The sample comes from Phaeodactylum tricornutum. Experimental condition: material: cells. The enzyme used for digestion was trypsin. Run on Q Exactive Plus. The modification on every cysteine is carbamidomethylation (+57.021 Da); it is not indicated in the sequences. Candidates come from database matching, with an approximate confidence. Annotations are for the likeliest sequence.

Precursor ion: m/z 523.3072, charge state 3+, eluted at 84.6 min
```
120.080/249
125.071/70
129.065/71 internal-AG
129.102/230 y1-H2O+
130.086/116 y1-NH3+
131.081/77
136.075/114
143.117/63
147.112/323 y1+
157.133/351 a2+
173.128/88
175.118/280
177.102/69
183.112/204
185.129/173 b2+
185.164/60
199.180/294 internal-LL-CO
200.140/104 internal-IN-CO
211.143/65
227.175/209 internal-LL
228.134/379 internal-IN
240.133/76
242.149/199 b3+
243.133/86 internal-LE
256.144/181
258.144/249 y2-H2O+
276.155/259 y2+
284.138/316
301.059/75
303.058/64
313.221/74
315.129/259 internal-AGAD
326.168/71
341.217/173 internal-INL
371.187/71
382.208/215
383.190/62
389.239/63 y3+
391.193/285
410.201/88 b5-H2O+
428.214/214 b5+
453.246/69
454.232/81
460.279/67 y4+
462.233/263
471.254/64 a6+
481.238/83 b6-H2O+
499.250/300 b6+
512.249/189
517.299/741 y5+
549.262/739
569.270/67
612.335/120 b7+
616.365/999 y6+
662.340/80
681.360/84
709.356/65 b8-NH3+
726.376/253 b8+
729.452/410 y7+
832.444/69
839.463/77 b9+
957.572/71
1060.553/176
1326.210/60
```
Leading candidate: LAGADAINLLVGALEK, probability 99%
Formula: C70H122N18O22
Calculated monoisotopic mass: 1566.8981 Da
Bonds covered: 13 of 15
Source protein: indole-3-glycerol-phosphate synthase (PHATRDRAFT_48186, B7G698)
Position in protein: 838-853
Neutral mass: 1566.900 Da
Order not shown by the fragments: L1-A2, A4-D5